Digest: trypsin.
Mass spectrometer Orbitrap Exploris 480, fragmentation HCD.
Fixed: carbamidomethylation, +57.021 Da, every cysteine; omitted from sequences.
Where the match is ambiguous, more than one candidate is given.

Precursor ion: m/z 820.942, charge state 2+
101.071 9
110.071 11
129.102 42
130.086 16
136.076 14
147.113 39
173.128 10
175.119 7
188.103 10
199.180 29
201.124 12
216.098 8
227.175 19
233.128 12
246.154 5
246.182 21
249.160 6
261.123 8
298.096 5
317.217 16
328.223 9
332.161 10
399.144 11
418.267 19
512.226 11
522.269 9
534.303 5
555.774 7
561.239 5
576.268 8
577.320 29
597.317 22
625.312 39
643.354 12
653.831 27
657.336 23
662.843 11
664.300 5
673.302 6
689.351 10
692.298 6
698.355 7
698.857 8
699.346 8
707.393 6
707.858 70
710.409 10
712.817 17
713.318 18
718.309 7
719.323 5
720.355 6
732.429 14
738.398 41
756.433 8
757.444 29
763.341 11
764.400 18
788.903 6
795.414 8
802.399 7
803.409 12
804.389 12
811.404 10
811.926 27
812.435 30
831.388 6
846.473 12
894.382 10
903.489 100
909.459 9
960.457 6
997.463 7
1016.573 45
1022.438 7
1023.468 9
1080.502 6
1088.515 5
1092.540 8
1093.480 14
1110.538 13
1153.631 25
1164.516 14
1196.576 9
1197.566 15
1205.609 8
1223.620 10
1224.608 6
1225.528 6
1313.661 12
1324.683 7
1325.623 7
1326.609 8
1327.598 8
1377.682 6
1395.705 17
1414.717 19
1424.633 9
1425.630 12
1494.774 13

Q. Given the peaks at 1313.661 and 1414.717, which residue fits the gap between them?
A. Delta = 101.056; match: threonine (T) (residue mass 101.048).

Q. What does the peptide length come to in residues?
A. The peptide has 16 residues.

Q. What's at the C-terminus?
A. It is lysine (K).

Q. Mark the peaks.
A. 903.489 (y10), 707.858 (y14 2+), 1016.573 (y11), 129.102 (y1-H2O), 738.398 (b6), 147.113 (y1), 625.312 (b5), 812.435 (p-NH3 2+), 577.320 (y12 2+), 199.180 (a2), 653.831 (b13-H2O 2+), 1153.631 (y12), 657.336 (y13 2+), 597.317 (a5), 246.182 (y2), 1414.717 (y14), 227.175 (b2), 418.267 (y4), 764.400 (y15 2+), 1395.705 (b14), 317.217 (y3), 130.086 (y1-NH3), 732.429 (y8), 1110.538 (b11), 1494.774 (b15), 846.473 (y9), 201.124 (int. SI), 1313.661 (y13), 512.226 (int. ITCH), 662.843 (b13 2+), 110.071 (H immonium), 399.144 (int. TCH), 1223.620 (b12), 173.128 (int. SI-CO), 689.351 (b14-H2O 2+), 328.223 (b3), 909.459 (b8), 699.346 (y14-NH3 2+), 1205.609 (b12-H2O), 795.414 (b7), 698.857 (y14-H2O 2+), 698.355 (b14 2+), 555.774 (b11 2+), 1377.682 (b14-H2O), 298.096 (int. CH)

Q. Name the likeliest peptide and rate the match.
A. IITCHIGNGGSITAVK - 0.99

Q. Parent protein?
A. Acetate kinase (ackA, A0A4Q5H830, Bacteroides intestinalis), residues 204 to 219.

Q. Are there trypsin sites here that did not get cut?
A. No missed sites.